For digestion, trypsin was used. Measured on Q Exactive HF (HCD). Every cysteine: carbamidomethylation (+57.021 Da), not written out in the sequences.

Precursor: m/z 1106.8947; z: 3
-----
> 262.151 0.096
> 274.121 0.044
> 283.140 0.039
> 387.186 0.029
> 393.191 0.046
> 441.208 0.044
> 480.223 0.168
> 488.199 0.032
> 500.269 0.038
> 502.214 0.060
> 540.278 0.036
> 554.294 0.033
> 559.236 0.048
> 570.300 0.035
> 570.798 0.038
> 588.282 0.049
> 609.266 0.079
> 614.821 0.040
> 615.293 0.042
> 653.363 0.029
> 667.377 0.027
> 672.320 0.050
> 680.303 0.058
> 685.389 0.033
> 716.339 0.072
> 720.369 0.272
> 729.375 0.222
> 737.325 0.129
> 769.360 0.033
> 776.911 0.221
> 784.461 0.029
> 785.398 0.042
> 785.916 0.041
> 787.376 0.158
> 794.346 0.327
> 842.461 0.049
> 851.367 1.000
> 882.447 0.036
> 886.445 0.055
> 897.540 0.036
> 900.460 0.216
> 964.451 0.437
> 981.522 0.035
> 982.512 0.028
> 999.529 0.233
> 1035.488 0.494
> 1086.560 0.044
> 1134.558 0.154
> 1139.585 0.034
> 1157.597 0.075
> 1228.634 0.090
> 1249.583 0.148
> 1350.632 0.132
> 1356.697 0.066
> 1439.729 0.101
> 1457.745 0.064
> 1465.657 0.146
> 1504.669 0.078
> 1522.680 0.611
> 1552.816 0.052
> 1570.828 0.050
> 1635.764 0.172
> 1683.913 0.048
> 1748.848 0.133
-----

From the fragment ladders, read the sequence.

Precursor at m/z 1106.8947 and 3+, hence neutral mass 3317.662 Da.

y-ion series, C-terminus onward, starting at 19.018 (water plus a proton):
y2 262.151: +243.133 = a gap consistent with D + K, or R + S
y3 393.191: +131.040 = M
y4 480.223: +87.032 = S
y5 609.266: +129.043 = E
y6 680.303: +71.037 = A
y7 737.325: +57.022 = G
y8 794.346: +57.021 = G
y9 851.367: +57.021 = G
y10 964.451: +113.084 = L/I
y11 1035.488: +71.037 = A
y12 1134.558: +99.070 = V
y13 1249.583: +115.025 = D
y14 1350.632: +101.049 = T
y15 1465.657: +115.025 = D
y16 1522.680: +57.023 = G
y17 1635.764: +113.084 = L/I
y18 1748.848: +113.084 = L/I
Gap from the last y ion to MH+: 1569.82 = a gap (residues unknown)

Series: b; read from: N-terminus; start: a proton (1.007):
b2 274.121: +273.114 = a gap consistent with C(+57.02) + L/I, or S + W
b? 588.282: +314.161 = a gap consistent with K + W
b? 716.339: +128.057 = Q
b? 787.376: +71.037 = A
b? 900.460: +113.084 = L/I
b? 999.529: +99.069 = V
b? 1086.560: +87.031 = S
b? 1157.597: +71.037 = A
b? 1228.634: +71.037 = A
b? 1356.697: +128.063 = Q
b? 1457.745: +101.048 = T
b? 1570.828: +113.083 = L/I
b? 1683.913: +113.085 = L/I

Partial sequence: {273.114}{314.161}QALVSAAQTLLLGDTDVALGGGAESM{243.133}. Mass does not tell L from I, so L stands for either.

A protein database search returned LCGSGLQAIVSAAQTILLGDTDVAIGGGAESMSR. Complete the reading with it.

273.114 Da is LC[+57.0215], whose residues add up to 273.115.
314.161 Da is GSGL, whose residues add up to 314.159.
243.133 Da is SR, whose residues add up to 243.133.
Whole peptide: calculated 3317.660 Da, measured 3317.662.

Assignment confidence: firm
Peak assignments:
m/z 851.367: y9
m/z 1522.680: y16
m/z 1035.488: y11
m/z 964.451: y10
m/z 794.346: y8
m/z 999.529: b10
m/z 900.460: b9
m/z 1635.764: y17
m/z 480.223: y4
m/z 787.376: b8
m/z 1134.558: y12
m/z 1249.583: y13
m/z 1465.657: y15
m/z 1748.848: y18
m/z 1350.632: y14
m/z 737.325: y7
m/z 1439.729: b15-H2O
m/z 262.151: y2
m/z 1228.634: b13
m/z 609.266: y5
m/z 1504.669: y16-H2O
m/z 1157.597: b12
m/z 716.339: b7
m/z 1356.697: b14
m/z 1457.745: b15
m/z 680.303: y6
m/z 1552.816: b16-H2O
m/z 1570.828: b16
m/z 588.282: b6
m/z 1683.913: b17
m/z 393.191: y3
m/z 1086.560: b11
m/z 274.121: b2
m/z 882.447: b9-H2O
m/z 981.522: b10-H2O
m/z 1139.585: b12-H2O
m/z 769.360: b8-H2O
m/z 387.186: int LGDT